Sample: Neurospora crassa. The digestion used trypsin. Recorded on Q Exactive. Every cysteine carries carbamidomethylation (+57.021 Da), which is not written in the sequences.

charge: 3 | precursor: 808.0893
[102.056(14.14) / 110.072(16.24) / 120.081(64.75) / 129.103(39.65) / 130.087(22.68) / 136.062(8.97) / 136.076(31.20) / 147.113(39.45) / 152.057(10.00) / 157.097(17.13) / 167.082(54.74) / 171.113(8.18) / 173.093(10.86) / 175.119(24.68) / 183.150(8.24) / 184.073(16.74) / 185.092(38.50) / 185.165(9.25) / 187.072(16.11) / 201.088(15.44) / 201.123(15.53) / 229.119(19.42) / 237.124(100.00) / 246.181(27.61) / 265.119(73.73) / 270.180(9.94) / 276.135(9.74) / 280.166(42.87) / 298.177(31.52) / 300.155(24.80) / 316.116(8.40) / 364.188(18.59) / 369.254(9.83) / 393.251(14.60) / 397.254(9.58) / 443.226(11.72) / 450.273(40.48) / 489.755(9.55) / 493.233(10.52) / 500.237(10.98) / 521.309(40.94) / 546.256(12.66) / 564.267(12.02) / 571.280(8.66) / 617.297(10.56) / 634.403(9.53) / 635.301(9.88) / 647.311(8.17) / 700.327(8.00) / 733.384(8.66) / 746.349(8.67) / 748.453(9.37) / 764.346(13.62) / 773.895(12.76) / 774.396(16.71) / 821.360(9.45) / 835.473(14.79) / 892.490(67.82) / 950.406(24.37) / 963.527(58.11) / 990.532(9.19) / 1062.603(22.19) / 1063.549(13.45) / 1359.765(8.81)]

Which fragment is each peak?
a2: 237.124
b2: 265.119
y9: 892.490
imm(F): 120.081
y10: 963.527
PS-H2O internal: 167.082
LPS-H2O internal: 280.166
y5: 521.309
y4: 450.273
y1-H2O: 129.103
y1: 147.113
PS internal: 185.092
LPS internal: 298.177
imm(Y): 136.076
y2: 246.181
VEA internal: 300.155
b9: 950.406
y1-NH3: 130.087
y11: 1062.603
VE internal: 229.119
b3: 364.188
PS-CO internal: 157.097
EG internal: 187.072
SL internal: 201.123
EA internal: 201.088
y8: 835.473
y3: 393.251
imm(E): 102.056
b7: 764.346
b5-H2O: 546.256
b5: 564.267
EA-CO internal: 173.093
b6-H2O: 617.297
b4: 493.233
b6: 635.301
AGF internal: 276.135
b8: 821.360
y14: 1359.765
EGE internal: 316.116
VA internal: 171.113

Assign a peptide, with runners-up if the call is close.
TYVEAAEGELPSLVAGSNIAGFVK
Estimated confidence: very strong, 99%

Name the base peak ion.
Ion a2 is the peak at m/z 237.124: the first 2 residues (TY), charge 1+, minus CO.

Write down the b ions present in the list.
b2, b3, b4, b5, b6, b7, b8 and b9.